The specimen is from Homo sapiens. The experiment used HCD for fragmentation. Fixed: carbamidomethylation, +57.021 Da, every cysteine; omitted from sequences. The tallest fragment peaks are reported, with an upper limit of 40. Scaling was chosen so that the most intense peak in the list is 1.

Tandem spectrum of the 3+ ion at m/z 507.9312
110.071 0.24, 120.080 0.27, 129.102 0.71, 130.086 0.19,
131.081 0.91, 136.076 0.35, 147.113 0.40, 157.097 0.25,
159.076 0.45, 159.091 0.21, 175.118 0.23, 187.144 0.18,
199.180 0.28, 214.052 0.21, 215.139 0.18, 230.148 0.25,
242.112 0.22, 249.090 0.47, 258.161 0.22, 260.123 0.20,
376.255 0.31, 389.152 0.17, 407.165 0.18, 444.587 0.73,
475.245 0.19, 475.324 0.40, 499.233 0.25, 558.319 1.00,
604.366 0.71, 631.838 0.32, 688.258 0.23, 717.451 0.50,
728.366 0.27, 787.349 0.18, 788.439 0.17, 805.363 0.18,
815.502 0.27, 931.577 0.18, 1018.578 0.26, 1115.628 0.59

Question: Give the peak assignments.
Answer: {"129.102": "y1-H2O", "130.086": "y1-NH3", "131.081": "a2", "147.113": "y1", "159.076": "b2", "230.148": "int(TK)", "242.112": "b3-H2O", "249.090": "int(TM(ox))", "260.123": "b3", "376.255": "y3", "389.152": "b4-H2O", "475.324": "y4", "558.319": "y10^2", "604.366": "y5", "631.838": "y11^2", "688.258": "b7-H2O", "717.451": "y6", "1018.578": "y9", "1115.628": "y10"}

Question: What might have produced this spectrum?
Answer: SATM(ox)PSDVLEVTKK [99%]

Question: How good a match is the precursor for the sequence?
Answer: The m/z should be 507.9325 in theory, so the error is -2.5 ppm.

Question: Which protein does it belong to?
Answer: Eukaryotic initiation factor 4A-I (EIF4A1, P60842), residues 213 to 226.

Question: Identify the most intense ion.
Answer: The identity of the m/z 558.319 peak is y10^2: the last 10 residues (PSDVLEVTKK), charge 2+.